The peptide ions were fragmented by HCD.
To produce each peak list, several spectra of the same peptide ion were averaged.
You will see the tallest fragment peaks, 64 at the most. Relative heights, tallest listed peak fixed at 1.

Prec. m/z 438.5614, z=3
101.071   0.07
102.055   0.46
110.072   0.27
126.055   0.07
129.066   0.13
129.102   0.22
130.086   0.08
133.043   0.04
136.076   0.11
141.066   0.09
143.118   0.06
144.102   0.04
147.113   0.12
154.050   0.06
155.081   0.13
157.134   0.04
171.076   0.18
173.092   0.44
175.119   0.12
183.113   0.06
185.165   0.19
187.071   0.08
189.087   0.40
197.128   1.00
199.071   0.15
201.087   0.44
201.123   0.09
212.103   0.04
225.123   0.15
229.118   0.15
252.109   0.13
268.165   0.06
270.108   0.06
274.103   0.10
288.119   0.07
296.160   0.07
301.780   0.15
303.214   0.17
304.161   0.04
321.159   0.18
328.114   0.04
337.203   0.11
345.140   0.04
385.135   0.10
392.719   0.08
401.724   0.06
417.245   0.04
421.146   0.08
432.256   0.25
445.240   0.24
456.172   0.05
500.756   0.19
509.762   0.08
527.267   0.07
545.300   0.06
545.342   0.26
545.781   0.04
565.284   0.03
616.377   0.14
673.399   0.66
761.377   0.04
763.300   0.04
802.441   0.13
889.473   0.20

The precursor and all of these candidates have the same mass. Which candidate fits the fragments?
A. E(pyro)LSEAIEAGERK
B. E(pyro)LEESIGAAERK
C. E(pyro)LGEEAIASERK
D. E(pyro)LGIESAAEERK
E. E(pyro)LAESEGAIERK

Candidate E.

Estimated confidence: 99%
Explained peaks:
197.128 a2
673.399 y6
102.055 imm. E
173.092 int. AE-CO
201.087 int. AE
545.342 y4
432.256 y3
445.240 y8(2+)
129.102 y1-H2O
889.473 y8
500.756 y9-H2O(2+)
303.214 y2
225.123 b2
616.377 y5
129.066 int. GA
802.441 y7
147.113 y1
337.203 y6(2+)
274.103 int. SEG
509.762 y9(2+)
187.071 int. EG
130.086 y1-NH3
392.719 y7-H2O(2+)
288.119 int. AES
296.160 b3
101.071 int. GA-CO
268.165 a3
401.724 y7(2+)
270.108 int. AES-H2O
345.140 int. SEGA